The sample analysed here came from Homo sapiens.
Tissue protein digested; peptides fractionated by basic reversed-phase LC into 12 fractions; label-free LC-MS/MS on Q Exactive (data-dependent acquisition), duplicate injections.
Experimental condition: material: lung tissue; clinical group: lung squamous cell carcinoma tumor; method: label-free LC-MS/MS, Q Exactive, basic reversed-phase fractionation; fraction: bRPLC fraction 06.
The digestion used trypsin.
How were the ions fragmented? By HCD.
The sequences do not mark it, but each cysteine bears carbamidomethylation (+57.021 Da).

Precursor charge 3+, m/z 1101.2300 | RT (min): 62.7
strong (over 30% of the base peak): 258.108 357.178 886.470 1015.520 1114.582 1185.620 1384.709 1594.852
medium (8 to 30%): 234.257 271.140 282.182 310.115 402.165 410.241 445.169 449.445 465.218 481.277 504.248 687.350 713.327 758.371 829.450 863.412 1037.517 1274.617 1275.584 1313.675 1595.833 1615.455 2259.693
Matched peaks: b2 = 258.108 | int(AQA) = 271.140 | int(PLA) = 282.182 | b3 = 357.178 | int(PLAQ) = 410.241 | int(PLAQA) = 481.277 | b4 = 504.248 | y7 = 829.450 | y8 = 886.470 | y9 = 1015.520 | y10 = 1114.582 | y11 = 1185.620 | b11 = 1274.617 | y12 = 1313.675 | y13 = 1384.709 | y15 = 1594.852
Proposed peptide: (+43.01)-DVVFNYLHATAFQGTPLAQAVEGPSENVRK, very likely, 90%
PTMs: carbamylation on the N-terminus
Formula: C147H225N41O46
Calculated monoisotopic mass: 3300.6527 Da
Error: +4.7 ppm
Cleavages seen: 12 of 29
Protein: Cytochrome b-c1 complex subunit 1, mitochondrial (UQCRC1, P31930)
Residues: 181-210
Neutral mass: 3300.668 Da